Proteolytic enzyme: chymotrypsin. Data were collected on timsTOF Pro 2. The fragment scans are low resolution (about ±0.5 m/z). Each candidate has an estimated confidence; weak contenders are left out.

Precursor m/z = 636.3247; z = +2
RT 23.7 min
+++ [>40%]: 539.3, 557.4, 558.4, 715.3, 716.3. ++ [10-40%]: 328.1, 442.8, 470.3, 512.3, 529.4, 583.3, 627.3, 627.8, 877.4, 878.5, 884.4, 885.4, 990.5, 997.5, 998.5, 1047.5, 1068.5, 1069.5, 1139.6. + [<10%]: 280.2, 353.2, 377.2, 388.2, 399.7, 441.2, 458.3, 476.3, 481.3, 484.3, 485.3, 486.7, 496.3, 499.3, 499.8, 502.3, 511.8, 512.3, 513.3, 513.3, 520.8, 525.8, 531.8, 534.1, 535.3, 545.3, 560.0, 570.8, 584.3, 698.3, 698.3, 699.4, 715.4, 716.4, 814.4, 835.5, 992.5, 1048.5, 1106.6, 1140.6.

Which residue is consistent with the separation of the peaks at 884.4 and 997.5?
The step is 113.1; leucine or isoleucine (L/I) has residue mass 113.1 and matches it.

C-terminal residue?
Asparagine [N].

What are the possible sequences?
* DKLTVPDDIAAN, 0.99

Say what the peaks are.
| m/z | ion |
|---|---|
| 388.2 | y4 |
| 715.3 | y7 |
| 814.4 | y8 |
| 458.3 | b4 |
| 557.4 | b5 |
| 884.4 | b8 |
| 442.8 | b8 2+ |
| 997.5 | b9 |
| 1068.5 | b10 |
| 1139.6 | b11 |
| 485.3 | y5-H2O |
| 698.3 | y7-NH3 |
| 441.2 | b4-NH3 |
| 539.3 | b5-H2O |
| 529.4 | a5 |
| 627.3 | p-H2O 2+ |
| 558.4 | b5 M+1 |
| 885.4 | b8 M+1 |
| 1069.5 | b10 M+1 |
| 1140.6 | b11 M+1 |